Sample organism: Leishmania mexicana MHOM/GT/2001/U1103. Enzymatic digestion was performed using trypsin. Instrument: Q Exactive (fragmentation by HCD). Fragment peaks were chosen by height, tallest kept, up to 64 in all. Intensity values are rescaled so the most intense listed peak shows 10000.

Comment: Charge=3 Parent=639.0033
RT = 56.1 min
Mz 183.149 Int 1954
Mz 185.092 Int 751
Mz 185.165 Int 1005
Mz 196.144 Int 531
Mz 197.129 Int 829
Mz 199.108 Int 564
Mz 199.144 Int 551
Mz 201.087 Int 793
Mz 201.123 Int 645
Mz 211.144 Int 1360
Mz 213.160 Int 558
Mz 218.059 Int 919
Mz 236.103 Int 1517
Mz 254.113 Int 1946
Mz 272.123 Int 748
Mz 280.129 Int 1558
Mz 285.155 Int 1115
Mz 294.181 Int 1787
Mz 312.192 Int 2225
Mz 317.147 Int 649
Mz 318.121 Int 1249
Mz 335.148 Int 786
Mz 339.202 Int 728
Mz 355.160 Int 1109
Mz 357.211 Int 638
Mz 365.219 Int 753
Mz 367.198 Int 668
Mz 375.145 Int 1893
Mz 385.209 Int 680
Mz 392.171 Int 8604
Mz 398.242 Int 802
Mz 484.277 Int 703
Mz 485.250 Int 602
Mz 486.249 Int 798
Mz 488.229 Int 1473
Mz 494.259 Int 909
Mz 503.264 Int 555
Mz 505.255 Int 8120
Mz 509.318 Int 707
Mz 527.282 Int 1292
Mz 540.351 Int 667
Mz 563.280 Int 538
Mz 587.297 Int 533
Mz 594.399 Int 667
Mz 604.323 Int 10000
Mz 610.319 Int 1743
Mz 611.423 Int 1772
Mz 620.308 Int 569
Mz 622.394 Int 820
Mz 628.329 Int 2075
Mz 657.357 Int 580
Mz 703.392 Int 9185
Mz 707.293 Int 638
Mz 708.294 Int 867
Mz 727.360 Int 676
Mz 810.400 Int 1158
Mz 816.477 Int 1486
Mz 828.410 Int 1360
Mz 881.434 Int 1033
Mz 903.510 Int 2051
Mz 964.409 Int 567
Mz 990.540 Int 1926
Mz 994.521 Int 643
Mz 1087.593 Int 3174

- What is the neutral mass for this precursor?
  Computed: 1913.988 Da. Method: (m/z − 1.00728) × 3.

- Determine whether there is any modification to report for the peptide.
  Yes, specifically carbamidomethylation on C18.

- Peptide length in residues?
  Residue count: 19.

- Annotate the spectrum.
  y(2) +C(+57.02)R (335.148) | y(3) +G (392.171) | y(4) +L (505.255) | y(5) +V (604.323) | y(6) +V (703.392) | y(7) +I (816.477) | y(8) +S (903.510) | y(9) +S (990.540) | y(10) +P (1087.593) | b(2) +EA (201.087) | b(8) (727.360) | b(9) +T (828.410) | y(2)-NH3 (318.121) | y(3)-NH3 (375.145) | y(4)-NH3 (488.229) | y(5)-NH3 (587.297) | b(3)-H2O (280.129) | b(5)-H2O (494.259) | b(9)-H2O (810.400) | internal PL-CO (183.149) | internal PS (185.092) | internal IV-CO (185.165) | internal TP (199.108) | internal VV (199.144) | internal SI (201.123) | internal PL (211.144) | internal IV (213.160) | internal GC(+57.02) (218.059) | internal PSS-H2O (254.113) | internal PSS (272.123) | internal PLT-H2O (294.181) | internal PLT (312.192) | internal TSGA (317.147) | internal PSSI (385.209) | internal PSSIV (484.277) | internal PLTSGA (527.282)

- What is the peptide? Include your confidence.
  EAPLTSGATPSSIVVLGC(+57.02)R (0.99)

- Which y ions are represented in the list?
  y2, y3, y4, y5, y6, y7, y8, y9 and y10.

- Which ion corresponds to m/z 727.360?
  m/z 727.360, ion b(8), the first 8 residues (EAPLTSGA), charge 1+.

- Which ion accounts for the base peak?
  The signal at m/z 604.323 is annotated y(5): the last 5 residues (VLGCR), charge 1+.